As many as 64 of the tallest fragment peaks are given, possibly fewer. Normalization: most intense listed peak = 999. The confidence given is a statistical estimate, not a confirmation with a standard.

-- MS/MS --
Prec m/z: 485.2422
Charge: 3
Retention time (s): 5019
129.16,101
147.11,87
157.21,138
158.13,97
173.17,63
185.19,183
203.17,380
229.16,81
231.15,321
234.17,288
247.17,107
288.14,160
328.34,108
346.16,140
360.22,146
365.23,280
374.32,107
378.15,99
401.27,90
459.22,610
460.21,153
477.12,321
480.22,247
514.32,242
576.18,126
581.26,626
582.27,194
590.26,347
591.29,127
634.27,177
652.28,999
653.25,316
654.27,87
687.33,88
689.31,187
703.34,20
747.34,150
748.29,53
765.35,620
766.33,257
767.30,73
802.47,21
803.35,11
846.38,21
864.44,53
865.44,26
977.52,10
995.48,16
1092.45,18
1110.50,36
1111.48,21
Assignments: y1 +K at 147.11 | y2 +S at 234.17 | y3 +M at 365.23 | y4 +D at 480.22 | y5 +T at 581.26 | y6 +A at 652.28 | y7 +L at 765.35 | y8 +V at 864.44 | y9 +M at 995.48 | y10 +D at 1110.50 | b2 +MV at 231.15 | b4 +ID at 459.22 | b5 +M at 590.26 | b6 +V at 689.31 | b7 +L at 802.47 | y1-H2O at 129.16 | y6-H2O at 634.27 | y7-H2O at 747.34 | y7-H2O++ at 374.32 | y8-H2O at 846.38 | y9-H2O at 977.52 | y10-H2O at 1092.45 | a2 at 203.17 | b4 13C at 460.21 | y5 13C at 582.27 | b5 13C at 591.29 | y6 13C at 653.25 | y7-H2O 13C at 748.29 | y7 13C at 766.33 | b7 13C at 803.35 | y8 13C at 865.44 | y10 13C at 1111.48
Call: MVIDMVLATDMSK
Confidence in the match: 0.99
Precursor error: +1.5 ppm
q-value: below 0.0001
Precursor neutral mass: 1452.705 Da

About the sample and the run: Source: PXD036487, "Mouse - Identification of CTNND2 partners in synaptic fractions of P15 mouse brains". Sample organism: Mus musculus. The sample: strain: Swiss; material: brain synaptic membrane fraction; time: postnatal day 15. The sample was digested using trypsin. The measurements used Orbitrap Fusion as the mass spectrometer and HCD for fragmentation. The fragment scans are low resolution (about ±0.5 m/z).